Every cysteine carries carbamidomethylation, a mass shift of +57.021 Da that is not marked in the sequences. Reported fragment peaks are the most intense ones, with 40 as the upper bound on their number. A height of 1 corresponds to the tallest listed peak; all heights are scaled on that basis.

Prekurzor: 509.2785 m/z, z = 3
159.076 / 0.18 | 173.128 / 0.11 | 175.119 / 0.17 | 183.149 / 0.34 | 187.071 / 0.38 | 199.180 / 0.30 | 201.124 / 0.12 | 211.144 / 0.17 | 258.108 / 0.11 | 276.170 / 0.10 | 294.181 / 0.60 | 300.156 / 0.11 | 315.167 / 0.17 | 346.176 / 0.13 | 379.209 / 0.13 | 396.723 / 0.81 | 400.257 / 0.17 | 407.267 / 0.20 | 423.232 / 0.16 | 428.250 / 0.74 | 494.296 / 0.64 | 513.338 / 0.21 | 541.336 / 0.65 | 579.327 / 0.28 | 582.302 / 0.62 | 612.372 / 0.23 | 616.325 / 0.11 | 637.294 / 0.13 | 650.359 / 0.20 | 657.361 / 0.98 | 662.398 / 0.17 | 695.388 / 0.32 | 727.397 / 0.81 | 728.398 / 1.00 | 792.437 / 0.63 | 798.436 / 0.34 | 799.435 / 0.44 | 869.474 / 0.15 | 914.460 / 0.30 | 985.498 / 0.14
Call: KADIIADAAYSIFK
Chance of being right: 0.99
Precursor mass error: -3.4 ppm
Bond coverage: 10 of 13
Observed mass: 1524.814 Da
Order not fixed by the main ion series: K1-D3, F13-K14
Annotation: internal AD-CO (159.08); internal SI-CO (173.13); internal AD (187.07); internal SI (201.12); internal ADA (258.11); y2-H2O+ (276.17); y2+ (294.18); internal ADI (300.16); b3+ (315.17); a4+ (400.26); y3+ (407.27); b4+ (428.25); y4+ (494.30); a5+ (513.34); b5+ (541.34); b6+ (612.37); y5+ (657.36); b7+ (727.40); y6+ (728.40); b8+ (798.44); y7+ (799.44); b9+ (869.47); y8+ (914.46); y9+ (985.50)

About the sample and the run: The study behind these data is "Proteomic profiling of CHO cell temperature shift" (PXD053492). Material from Cricetulus griseus was analysed. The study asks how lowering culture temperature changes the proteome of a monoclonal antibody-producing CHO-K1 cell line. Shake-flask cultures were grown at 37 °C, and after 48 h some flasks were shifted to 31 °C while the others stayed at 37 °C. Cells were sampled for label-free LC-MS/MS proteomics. The sample: strain: CHO-K1 (monoclonal antibody producing); material: cells; medium: SFM-II; treatment: 37 °C (no shift). Protease used: trypsin. Which instrument and fragmentation? Orbitrap Eclipse and HCD.